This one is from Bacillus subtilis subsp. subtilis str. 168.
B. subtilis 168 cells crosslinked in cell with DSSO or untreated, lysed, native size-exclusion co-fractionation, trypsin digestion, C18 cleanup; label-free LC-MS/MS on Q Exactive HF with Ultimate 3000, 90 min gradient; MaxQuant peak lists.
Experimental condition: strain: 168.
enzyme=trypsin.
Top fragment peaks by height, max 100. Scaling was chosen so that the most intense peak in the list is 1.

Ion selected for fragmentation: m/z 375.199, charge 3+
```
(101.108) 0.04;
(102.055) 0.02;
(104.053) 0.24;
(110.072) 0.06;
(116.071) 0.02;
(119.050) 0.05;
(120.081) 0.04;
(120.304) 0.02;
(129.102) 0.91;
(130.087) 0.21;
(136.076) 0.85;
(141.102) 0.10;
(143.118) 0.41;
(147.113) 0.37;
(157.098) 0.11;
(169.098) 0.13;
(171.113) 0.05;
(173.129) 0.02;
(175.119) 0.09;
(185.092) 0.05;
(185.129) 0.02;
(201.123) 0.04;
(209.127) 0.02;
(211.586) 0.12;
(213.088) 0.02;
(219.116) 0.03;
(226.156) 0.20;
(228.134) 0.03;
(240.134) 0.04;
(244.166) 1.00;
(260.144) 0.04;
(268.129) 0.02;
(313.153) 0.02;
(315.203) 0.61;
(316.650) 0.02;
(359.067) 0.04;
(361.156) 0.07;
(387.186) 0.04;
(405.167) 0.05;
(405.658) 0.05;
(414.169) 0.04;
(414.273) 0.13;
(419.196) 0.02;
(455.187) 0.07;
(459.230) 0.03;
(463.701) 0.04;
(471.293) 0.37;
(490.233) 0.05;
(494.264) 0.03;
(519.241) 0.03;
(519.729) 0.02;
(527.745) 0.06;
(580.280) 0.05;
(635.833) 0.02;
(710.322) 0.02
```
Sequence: MKETYGVAPK
Match probability: 0.99
Modifications: none | Theoretical neutral mass: 1122.5743 Da | Cleavages seen: 7 of 9 | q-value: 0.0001 | Source protein: Uncharacterized UDP-glucosyltransferase YdhE (ydhE, O05496) | Protein's organism: Bacillus subtilis | Neutral mass: 1122.575 Da
Identified fragments:
101.108 imm(K)
102.055 imm(E)
104.053 imm(M)
129.102 y1-H2O
130.087 y1-NH3
136.076 imm(Y)
141.102 internal AP-CO
143.118 internal VA-CO
147.113 y1
157.098 internal GV
169.098 internal AP
171.113 internal VA
226.156 y2-H2O
228.134 internal GVA
244.166 y2
260.144 b2
315.203 y3
414.273 y4
471.293 y5
490.233 b4
710.322 b6